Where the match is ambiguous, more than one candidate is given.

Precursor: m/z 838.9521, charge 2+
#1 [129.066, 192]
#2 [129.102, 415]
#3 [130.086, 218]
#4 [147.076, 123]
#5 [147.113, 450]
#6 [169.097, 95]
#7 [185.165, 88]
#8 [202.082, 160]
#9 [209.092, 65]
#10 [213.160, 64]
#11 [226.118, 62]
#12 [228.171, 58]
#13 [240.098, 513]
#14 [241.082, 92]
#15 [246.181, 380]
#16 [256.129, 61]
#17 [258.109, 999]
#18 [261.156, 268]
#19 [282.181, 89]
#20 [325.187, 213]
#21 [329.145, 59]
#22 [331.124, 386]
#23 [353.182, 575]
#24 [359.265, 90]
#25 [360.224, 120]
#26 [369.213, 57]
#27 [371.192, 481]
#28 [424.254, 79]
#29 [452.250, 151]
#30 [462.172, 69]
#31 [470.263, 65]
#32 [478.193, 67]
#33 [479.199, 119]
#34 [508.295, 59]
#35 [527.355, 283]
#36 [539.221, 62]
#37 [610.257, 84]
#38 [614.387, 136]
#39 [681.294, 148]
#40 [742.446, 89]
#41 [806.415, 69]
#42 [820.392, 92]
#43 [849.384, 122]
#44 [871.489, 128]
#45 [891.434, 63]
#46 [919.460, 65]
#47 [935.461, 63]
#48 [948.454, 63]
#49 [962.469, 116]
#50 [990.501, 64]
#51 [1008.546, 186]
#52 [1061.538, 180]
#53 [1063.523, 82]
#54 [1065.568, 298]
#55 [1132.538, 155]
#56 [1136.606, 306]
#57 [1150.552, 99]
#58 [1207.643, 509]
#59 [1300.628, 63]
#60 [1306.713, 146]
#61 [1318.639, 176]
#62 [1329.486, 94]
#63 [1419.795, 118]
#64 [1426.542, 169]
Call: EQLVAAGHEQSPAIVK
Assignment confidence: 99%
Calculated mass: 1675.8893 Da; Intensity explained: 72%; Protein's organism: Spodoptera frugiperda; Order not fixed by the main ion series: E1-Q2, P12-A13
What each peak is: 129.07 internal AG, 129.10 y_1-H2O, 130.09 y_1-NH3, 147.11 y_1, 169.10 internal PA, 185.17 internal LV-CO, 213.16 internal LV, 228.17 y_2-H2O, 240.10 b_2-H2O, 241.08 b_2-NH3, 246.18 y_2, 256.13 internal SPA, 258.11 b_2, 282.18 internal PAI, 353.18 b_3-H2O, 359.27 y_3, 369.21 internal SPAI, 371.19 b_3, 452.25 b_4-H2O, 470.26 b_4, 527.36 y_5, 614.39 y_6, 742.45 y_7, 806.42 b_8, 871.49 y_8, 935.46 b_9, 1008.55 y_9, 1063.52 b_10, 1065.57 y_10, 1132.54 b_11-H2O, 1136.61 y_11, 1150.55 b_11, 1207.64 y_12, 1300.63 b_13-H2O, 1306.71 y_13, 1318.64 b_13, 1419.80 y_14

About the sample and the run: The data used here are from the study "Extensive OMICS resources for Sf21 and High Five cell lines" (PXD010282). Organisms in this study: Spodoptera frugiperda and Trichoplusia ni. Recorded for this sample: strain: Sf21; material: cells; extract: tryptic peptides, high pH reversed-phase prefractionated; method: MaxQuant Andromeda peak list, HCD FTMS. Digestion of the proteins employed trypsin. The peak lists were processed by MaxQuant, which moves fragments of known charge to their 1+ m/z.